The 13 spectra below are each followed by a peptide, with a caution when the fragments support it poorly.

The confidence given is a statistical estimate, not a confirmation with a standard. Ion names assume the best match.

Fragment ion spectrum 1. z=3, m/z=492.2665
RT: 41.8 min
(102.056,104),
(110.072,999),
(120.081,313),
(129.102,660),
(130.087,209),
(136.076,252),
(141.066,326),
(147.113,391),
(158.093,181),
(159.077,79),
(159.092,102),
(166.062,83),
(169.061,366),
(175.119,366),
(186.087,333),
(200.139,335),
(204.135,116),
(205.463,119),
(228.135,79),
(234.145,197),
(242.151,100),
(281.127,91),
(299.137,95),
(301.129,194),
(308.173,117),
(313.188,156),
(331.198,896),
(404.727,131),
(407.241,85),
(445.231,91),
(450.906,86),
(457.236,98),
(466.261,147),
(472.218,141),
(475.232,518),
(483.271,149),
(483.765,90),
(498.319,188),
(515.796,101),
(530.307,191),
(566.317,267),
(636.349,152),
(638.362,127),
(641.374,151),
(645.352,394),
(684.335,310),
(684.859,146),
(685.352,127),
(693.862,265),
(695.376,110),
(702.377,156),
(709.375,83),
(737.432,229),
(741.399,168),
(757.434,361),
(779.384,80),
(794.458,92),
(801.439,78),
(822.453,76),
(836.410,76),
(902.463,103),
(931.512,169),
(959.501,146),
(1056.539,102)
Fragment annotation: 110.072 [immonium H], 129.102 [y1-H2O], 130.087 [y1-NH3], 141.066 [internal GT-H2O], 147.113 [y1], 158.093 [a2], 159.077 [internal GT], 169.061 [b2-NH3], 186.087 [b2], 234.145 [y2], 308.173 [internal GIH], 313.188 [y3-H2O], 331.198 [y3], 407.241 [internal VGIH], 466.261 [y8(2+)], 515.796 [y9(2+)], 566.317 [y10(2+)], 636.349 [y12-H2O(2+)], 638.362 [y6], 645.352 [y12(2+)], 693.862 [y13-NH3(2+)], 702.377 [y13(2+)], 737.432 [y7], 931.512 [y8]
Proposed sequence: ANGTTVH[Carbamidomethyl]VGIHPSK
ID confidence: 0.55
Next best: ANGTTVHVGIH[Carbamidomethyl]PSK - 0.15
Localization is not certain.

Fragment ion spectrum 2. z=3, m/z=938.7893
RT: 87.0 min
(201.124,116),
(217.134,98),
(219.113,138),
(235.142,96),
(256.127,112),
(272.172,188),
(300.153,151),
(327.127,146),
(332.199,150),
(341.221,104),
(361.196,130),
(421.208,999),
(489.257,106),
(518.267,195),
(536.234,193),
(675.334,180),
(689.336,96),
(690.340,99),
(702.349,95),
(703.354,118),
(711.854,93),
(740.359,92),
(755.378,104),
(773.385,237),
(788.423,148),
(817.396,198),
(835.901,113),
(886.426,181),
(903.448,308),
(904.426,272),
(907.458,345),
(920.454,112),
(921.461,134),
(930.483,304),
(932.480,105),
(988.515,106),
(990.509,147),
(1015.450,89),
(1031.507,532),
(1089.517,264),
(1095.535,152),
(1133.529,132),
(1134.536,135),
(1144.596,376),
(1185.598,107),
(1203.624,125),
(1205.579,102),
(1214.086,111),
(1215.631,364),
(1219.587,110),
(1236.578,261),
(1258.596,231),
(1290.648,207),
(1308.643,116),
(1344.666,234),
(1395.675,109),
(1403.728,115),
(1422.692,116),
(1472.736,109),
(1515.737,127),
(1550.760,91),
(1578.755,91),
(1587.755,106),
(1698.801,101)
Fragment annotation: 201.124 [y2-NH3], 518.267 [y4], 689.336 [y6], 703.354 [b7], 740.359 [b13(2+)], 817.396 [y8], 886.426 [y9-H2O], 904.426 [y9], 988.515 [b9-H2O], 1015.450 [y10-NH3], 1089.517 [y11], 1205.579 [y22(2+)], 1236.578 [y12], 1578.755 [b14]
Proposed sequence: SGP[Oxidation]FGQIFRPDNFVFGQSGAGNNWAK
ID confidence: 0.20
Next best: SGPFGQIFRP[Oxidation]DNFVFGQSGAGNNWAK - 0.20
Localization is not certain.

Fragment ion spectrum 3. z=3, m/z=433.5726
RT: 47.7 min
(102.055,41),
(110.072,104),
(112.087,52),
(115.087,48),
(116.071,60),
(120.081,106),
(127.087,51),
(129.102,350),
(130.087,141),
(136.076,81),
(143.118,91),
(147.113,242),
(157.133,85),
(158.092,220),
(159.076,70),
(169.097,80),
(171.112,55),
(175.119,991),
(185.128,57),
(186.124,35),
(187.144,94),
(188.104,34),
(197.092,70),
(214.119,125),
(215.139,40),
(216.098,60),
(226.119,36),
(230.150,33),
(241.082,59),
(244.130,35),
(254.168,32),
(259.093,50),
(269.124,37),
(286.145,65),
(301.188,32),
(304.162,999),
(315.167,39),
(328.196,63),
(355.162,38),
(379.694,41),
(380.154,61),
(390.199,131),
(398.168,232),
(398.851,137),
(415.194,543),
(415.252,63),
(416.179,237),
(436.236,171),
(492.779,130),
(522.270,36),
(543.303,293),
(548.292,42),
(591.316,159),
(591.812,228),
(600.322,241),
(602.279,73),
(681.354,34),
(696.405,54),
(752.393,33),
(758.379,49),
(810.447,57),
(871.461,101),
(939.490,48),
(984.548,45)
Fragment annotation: 112.087 [immonium R-NH3], 129.102 [y1-H2O], 130.087 [y1-NH3], 147.113 [y1], 186.124 [a2], 197.092 [b2-NH3], 214.119 [b2], 315.167 [b3], 379.694 [y6(2+)], 390.199 [y3], 436.236 [y7(2+)], 492.779 [y8(2+)], 543.303 [y9(2+)], 591.316 [y10-H2O(2+)], 591.812 [y10-NH3(2+)], 600.322 [y10(2+)], 602.279 [y5], 758.379 [y6], 871.461 [y7], 984.548 [y8]
Proposed sequence: VNTLIRPDGE[Carbamidomethyl]K
ID confidence: 0.70

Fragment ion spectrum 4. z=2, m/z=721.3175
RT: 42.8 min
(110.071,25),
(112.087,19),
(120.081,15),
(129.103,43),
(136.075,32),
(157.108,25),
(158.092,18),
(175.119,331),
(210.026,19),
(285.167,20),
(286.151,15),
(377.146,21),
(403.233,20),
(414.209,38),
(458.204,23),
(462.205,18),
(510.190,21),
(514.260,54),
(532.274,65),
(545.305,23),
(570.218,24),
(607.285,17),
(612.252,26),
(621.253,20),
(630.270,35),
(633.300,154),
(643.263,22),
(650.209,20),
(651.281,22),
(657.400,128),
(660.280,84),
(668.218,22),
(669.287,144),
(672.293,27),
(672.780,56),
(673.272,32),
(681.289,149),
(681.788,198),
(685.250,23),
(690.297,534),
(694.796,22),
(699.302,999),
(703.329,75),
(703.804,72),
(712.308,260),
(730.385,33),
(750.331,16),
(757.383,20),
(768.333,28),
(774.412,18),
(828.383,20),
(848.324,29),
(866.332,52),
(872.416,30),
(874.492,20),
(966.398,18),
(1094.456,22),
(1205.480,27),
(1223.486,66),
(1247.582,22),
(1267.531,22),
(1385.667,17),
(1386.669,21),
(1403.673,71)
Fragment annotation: 112.087 [immonium R-NH3], 157.108 [y1-H2O], 158.092 [y1-NH3], 175.119 [y1], 285.167 [b3], 286.151 [y2-H2O], 403.233 [y3], 414.209 [b4], 514.260 [y4-H2O], 532.274 [y4], 643.263 [y11(2+)], 668.218 [y5-NH3], 685.250 [y5], 712.308 [parent-H2O(2+)], 757.383 [b7]
Proposed sequence: RAGELTEDEVER + a calcium ion in place of two protons (+37.947 Da) (site open)
ID confidence: 0.90

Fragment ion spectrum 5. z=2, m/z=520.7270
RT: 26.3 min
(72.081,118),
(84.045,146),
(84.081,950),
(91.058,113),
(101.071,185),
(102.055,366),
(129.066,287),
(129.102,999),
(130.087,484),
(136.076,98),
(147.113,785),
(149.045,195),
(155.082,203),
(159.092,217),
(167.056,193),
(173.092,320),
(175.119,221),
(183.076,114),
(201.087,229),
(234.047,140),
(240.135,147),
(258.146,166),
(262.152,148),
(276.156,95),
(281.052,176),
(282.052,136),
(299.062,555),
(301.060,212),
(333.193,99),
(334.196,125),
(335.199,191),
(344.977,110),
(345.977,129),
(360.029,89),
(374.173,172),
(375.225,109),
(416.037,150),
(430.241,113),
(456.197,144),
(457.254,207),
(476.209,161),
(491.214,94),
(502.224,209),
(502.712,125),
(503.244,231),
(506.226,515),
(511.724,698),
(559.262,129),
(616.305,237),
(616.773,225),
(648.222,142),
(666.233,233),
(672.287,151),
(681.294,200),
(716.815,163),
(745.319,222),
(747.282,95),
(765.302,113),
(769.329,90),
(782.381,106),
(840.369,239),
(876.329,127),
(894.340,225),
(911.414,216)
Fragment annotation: 72.081 [immonium V], 84.045 [immonium E-H2O], 84.081 [immonium K-NH3], 101.071 [immonium Q], 102.055 [a1], 129.102 [y1-H2O], 130.087 [y1-NH3], 147.113 [y1], 173.092 [a2], 183.076 [b2-H2O], 201.087 [b2], 258.146 [y2-H2O], 276.156 [y2], 375.225 [y3], 511.724 [parent-H2O(2+)], 648.222 [b6-H2O], 666.233 [b6], 747.282 [b7-H2O], 765.302 [b7], 769.329 [y6], 840.369 [y7], 876.329 [b8-H2O], 894.340 [b8], 911.414 [y8]
Proposed sequence: EAAEQDVEK with a sodium ion in place of a proton (+21.982 Da); the site is not settled
ID confidence: 0.90

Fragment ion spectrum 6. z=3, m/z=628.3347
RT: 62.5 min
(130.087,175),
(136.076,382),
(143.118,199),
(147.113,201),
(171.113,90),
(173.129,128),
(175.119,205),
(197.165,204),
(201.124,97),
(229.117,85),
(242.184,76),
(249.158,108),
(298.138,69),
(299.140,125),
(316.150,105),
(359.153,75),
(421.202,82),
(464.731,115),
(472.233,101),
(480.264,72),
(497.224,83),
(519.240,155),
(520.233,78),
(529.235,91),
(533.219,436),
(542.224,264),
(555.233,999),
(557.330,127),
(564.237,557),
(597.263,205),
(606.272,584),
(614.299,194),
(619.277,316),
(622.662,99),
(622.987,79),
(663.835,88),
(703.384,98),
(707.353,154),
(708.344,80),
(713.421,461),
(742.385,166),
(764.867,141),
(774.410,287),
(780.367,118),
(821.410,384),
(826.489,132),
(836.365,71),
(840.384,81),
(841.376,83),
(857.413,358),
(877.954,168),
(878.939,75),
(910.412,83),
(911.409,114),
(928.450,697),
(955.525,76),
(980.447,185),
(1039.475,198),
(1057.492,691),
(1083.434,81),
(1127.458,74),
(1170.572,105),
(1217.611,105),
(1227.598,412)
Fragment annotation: 130.087 [y1-NH3], 143.118 [internal GI-CO], 147.113 [y1], 171.113 [internal GI], 201.124 [internal LD-CO], 229.117 [internal LD], 242.184 [b2], 298.138 [internal LDS-H2O], 316.150 [internal LDS], 464.731 [y8(2+)], 557.330 [b5], 614.299 [y11(2+)], 622.662 [parent-NH3(3+)], 663.835 [y12(2+)], 707.353 [y13(2+)], 713.421 [b7], 742.385 [y6], 764.867 [y14(2+)], 821.410 [y15(2+)], 840.384 [y7-NH3], 857.413 [y7], 877.954 [y16(2+)], 928.450 [y8], 1039.475 [y9-H2O], 1057.492 [y9], 1170.572 [y10], 1227.598 [y11]
Proposed sequence: KILDSVGIEADD[Dehydrated]DRLNK
ID confidence: 0.40
Next best: KILDSVGIEADDD[Dehydrated]RLNK - 0.40
Localization is not certain.

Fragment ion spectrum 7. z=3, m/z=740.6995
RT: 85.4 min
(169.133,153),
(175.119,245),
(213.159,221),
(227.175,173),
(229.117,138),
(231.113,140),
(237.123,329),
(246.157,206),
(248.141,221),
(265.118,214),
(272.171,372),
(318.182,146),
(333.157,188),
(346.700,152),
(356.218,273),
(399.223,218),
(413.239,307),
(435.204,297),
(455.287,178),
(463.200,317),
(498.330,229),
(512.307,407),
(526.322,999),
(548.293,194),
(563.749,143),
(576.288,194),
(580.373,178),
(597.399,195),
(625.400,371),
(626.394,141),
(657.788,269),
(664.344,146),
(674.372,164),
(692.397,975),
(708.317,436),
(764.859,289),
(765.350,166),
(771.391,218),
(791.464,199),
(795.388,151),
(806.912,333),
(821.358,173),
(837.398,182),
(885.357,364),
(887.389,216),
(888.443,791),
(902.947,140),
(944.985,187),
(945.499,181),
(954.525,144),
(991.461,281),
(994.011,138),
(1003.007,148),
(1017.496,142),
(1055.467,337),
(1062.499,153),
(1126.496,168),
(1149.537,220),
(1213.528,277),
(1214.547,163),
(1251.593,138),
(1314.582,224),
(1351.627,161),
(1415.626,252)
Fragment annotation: 175.119 [y1], 246.157 [y2], 248.141 [a2], 318.182 [internal GFI], 333.157 [b3], 463.200 [b4-NH3], 563.749 [y10(2+)], 576.288 [b5-NH3], 657.788 [y12(2+)], 674.372 [b6-H2O], 708.317 [y13(2+)], 764.859 [y14(2+)], 821.358 [y7-CH4SO], 885.357 [y7], 991.461 [y9-CH4SO], 1055.467 [y9], 1062.499 [y10-CH4SO], 1126.496 [y10], 1149.537 [y11-CH4SO], 1213.528 [y11], 1314.582 [y12], 1351.627 [y13-CH4SO], 1415.626 [y13]
Proposed sequence: QFGFIVLTTSAGIM[Oxidation]D[Dehydrated]HEEAR
ID confidence: 0.50
Next best: QFGFIVLTTSAGIM[Oxidation]DHE[Dehydrated]EAR - 0.20; QFGFIVLTTSAGIM[Oxidation]DHEE[Dehydrated]AR - 0.20
Localization is not certain.

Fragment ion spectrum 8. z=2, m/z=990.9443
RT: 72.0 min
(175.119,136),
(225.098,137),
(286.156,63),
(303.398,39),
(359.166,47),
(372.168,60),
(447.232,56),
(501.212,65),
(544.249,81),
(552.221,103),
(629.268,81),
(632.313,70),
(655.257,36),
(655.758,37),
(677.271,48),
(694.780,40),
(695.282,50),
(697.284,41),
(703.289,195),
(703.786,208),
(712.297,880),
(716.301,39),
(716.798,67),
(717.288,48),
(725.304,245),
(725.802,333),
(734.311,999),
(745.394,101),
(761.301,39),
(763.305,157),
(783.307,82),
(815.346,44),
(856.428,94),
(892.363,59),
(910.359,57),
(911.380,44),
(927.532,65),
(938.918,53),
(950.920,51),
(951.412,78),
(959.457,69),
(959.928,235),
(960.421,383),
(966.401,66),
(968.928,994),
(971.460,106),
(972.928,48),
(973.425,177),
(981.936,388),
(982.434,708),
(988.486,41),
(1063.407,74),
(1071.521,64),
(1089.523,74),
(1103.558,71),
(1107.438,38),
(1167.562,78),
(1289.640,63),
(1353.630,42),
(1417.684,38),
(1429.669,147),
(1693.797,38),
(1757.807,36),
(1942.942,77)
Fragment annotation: 175.119 [y1], 286.156 [b2], 359.166 [y3-NH3], 447.232 [y4], 544.249 [y5-NH3], 552.221 [b4], 632.313 [y6], 745.394 [y7], 763.305 [b6], 783.307 [y14-NH3(2+)], 856.428 [y8-H2O], 892.363 [b7], 971.460 [y9-NH3], 981.936 [parent-H2O(2+)], 982.434 [parent-NH3(2+)], 988.486 [y9], 1071.521 [y10-H2O], 1089.523 [y10], 1107.438 [b9], 1429.669 [y13]
Proposed sequence: VWLDPNETNEIANANSR with a calcium ion in place of two protons (+37.947 Da) (unlocalised)
ID confidence: 0.90

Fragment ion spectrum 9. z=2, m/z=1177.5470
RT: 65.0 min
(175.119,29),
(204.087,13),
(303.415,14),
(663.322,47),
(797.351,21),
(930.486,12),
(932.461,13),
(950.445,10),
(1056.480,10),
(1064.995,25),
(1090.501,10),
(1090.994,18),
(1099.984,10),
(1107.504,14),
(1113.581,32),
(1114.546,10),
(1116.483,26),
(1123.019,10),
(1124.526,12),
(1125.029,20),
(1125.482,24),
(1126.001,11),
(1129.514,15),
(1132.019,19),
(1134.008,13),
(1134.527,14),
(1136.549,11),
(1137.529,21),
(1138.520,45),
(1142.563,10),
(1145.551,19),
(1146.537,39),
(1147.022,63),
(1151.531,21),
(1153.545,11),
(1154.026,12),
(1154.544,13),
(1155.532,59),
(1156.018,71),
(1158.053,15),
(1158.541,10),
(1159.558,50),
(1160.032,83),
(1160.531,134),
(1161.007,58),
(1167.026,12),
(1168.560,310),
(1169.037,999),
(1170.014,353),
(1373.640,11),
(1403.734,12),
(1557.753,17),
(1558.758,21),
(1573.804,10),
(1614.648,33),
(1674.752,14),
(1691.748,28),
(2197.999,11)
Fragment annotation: 175.119 [y1], 663.322 [y6], 797.351 [b7], 950.445 [y9], 1056.480 [y20-NH3(2+)], 1064.995 [y20(2+)], 1090.501 [b21(2+)], 1090.994 [b21(2+)+i], 1158.541 [b11-NH3], 1168.560 [parent-H2O(2+)], 1169.037 [parent-NH3(2+)], 1373.640 [y13], 1557.753 [y15], 1558.758 [y15+i], 1674.752 [b16-NH3], 1691.748 [b16]
Proposed sequence: QPYAVSELAGHQTSAESWGTGR + a sodium ion in place of a proton (+21.982 Da) (site open)
ID confidence: 0.40

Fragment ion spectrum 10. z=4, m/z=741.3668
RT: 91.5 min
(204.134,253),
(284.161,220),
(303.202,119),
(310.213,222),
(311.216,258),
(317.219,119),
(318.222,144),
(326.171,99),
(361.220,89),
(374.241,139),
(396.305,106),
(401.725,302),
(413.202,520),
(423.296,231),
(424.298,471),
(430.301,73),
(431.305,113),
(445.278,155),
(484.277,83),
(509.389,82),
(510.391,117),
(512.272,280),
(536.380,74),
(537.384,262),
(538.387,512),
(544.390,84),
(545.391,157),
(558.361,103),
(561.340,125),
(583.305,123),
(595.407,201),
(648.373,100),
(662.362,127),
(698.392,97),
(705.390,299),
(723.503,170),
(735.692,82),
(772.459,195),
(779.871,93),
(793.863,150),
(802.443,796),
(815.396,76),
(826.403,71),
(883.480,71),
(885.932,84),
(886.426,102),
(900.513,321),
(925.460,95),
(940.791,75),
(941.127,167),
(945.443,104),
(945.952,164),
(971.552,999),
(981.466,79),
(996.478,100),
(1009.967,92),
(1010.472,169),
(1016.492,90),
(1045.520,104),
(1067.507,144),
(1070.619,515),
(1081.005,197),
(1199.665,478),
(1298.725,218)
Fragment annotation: 361.220 [y3], 401.725 [y8(2+)], 561.340 [y5], 648.373 [y6], 705.390 [y7], 793.863 [b17(2+)], 802.443 [y8], 885.932 [b19(2+)], 886.426 [b19(2+)+i], 940.791 [y28(3+)], 941.127 [y28(3+)+i], 1010.472 [b11], 1016.492 [b21(2+)], 1045.520 [y10], 1081.005 [b22(2+)]
Proposed sequence: AAGGIELFVGGIGPDGHIAFNEPGSSLVSR + a calcium ion in place of two protons (+37.947 Da) (site open)
ID confidence: 0.40

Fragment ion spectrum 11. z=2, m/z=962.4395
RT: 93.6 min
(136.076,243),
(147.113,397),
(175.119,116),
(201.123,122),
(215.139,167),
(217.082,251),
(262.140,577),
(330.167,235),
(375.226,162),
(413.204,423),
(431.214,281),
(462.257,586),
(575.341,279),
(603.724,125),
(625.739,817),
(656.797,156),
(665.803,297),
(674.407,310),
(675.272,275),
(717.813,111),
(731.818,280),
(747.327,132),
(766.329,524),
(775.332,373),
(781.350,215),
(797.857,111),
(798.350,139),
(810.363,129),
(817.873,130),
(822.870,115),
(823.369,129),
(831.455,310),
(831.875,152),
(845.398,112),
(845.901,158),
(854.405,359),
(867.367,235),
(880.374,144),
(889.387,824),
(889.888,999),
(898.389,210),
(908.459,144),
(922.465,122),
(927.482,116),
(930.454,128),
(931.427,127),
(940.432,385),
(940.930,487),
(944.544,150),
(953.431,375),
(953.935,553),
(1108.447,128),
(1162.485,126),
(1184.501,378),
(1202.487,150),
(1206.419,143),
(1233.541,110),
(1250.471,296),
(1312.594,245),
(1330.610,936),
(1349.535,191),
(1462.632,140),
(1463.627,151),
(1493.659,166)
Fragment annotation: 136.076 [immonium Y], 147.113 [y1], 201.123 [internal IS], 215.139 [internal IT], 217.082 [b2], 262.140 [y2], 330.167 [b3], 375.226 [y3], 413.204 [b4-H2O], 431.214 [b4], 462.257 [y4], 575.341 [y5], 656.797 [y12-H2O(2+)], 665.803 [y12(2+)], 674.407 [y6], 747.327 [y13(2+)], 797.857 [y14(2+)], 810.363 [y7-NH3], 845.398 [y15-H2O(2+)], 845.901 [y15-NH3(2+)], 854.405 [y15(2+)], 953.431 [parent-H2O(2+)], 953.935 [parent-NH3(2+)], 1233.541 [y11], 1250.471 [b11], 1312.594 [y12-H2O], 1330.610 [y12], 1349.535 [b12], 1462.632 [b13], 1463.627 [b13+i], 1493.659 [y13]
Proposed sequence: TDITYPAGFMDVISIDK plus a calcium ion in place of two protons (+37.947 Da), site not determined
ID confidence: 0.90

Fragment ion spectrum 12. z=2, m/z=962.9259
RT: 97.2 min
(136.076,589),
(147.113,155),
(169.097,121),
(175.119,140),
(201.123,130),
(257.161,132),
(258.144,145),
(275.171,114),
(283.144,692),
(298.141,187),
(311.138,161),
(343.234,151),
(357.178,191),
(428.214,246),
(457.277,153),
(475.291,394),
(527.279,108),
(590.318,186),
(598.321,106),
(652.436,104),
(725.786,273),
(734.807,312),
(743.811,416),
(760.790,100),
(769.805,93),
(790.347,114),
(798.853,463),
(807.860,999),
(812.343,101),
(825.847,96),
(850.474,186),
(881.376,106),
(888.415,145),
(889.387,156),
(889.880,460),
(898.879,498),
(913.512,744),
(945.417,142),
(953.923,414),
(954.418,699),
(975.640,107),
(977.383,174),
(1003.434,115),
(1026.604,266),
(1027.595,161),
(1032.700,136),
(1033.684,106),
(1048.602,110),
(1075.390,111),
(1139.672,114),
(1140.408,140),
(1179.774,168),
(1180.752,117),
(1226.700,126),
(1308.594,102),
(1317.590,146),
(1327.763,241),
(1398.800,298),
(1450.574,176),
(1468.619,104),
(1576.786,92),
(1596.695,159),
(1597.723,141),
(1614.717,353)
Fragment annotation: 136.076 [immonium Y], 147.113 [y1], 169.097 [internal PA], 201.123 [internal SL], 257.161 [y2-H2O], 258.144 [y2-NH3], 275.171 [y2], 283.144 [a2], 298.141 [internal PAE], 311.138 [b2], 457.277 [y4-H2O], 475.291 [y4], 590.318 [y5], 798.853 [y13-H2O(2+)], 807.860 [y13(2+)], 850.474 [y7], 889.387 [y14(2+)], 953.923 [parent-H2O(2+)], 954.418 [parent-NH3(2+)], 1003.434 [y8], 1075.390 [b8], 1317.590 [y10], 1450.574 [b11], 1596.695 [y13-H2O], 1614.717 [y13]
Proposed sequence: FYPAEWQDFLDSLQK and a calcium ion in place of two protons (+37.947 Da), position not fixed by the fragments
ID confidence: 0.90

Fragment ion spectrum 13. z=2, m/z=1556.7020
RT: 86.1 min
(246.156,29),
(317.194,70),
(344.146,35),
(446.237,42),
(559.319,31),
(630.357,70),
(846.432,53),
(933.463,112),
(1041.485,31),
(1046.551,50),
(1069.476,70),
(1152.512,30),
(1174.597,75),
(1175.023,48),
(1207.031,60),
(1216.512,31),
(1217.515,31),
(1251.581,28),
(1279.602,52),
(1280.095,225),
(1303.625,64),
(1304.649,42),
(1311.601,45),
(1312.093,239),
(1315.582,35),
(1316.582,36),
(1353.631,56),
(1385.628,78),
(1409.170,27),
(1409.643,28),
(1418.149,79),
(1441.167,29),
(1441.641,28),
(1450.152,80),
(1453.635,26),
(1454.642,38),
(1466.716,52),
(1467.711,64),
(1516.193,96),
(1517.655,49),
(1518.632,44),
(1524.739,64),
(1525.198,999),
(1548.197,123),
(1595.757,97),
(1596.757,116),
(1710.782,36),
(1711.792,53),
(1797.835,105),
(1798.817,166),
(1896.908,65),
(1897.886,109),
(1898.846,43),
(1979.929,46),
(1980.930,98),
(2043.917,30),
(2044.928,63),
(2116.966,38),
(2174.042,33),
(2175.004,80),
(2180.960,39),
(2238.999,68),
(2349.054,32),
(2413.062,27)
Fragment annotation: 246.156 [y2], 317.194 [y3], 344.146 [b3], 446.237 [y4], 559.319 [y5], 630.357 [y6], 846.432 [y8], 933.463 [y9], 1041.485 [a9], 1046.551 [y10], 1069.476 [b9], 1152.512 [b10-CH4SO], 1174.597 [y11], 1216.512 [b10], 1217.515 [b10+i], 1251.581 [b11-CH4SO], 1279.602 [y23-CH4SO(2+)], 1311.601 [y23(2+)], 1315.582 [b11], 1316.582 [b11+i], 1453.635 [b13-CH4SO], 1454.642 [b13-CH4SO+i], 1466.716 [y13], 1467.711 [y13+i], 1517.655 [b13], 1548.197 [parent-NH3(2+)], 1595.757 [y14], 1596.757 [y14+i], 1710.782 [y15], 1711.792 [y15+i], 1797.835 [y16], 1979.929 [y18-CH4SO], 1980.930 [y18-CH4SO+i], 2043.917 [y18], 2044.928 [y18+i], 2180.960 [y19]
Proposed sequence: VDEFPLC[Propionamide]GHM[Oxidation]VSDEYEQLSSEALEAAR
ID confidence: 0.70

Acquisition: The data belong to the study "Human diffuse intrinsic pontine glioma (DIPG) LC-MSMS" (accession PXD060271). Species: Homo sapiens. The protease here was trypsin. Fragment spectra were generated by HCD and measured on Q Exactive HF.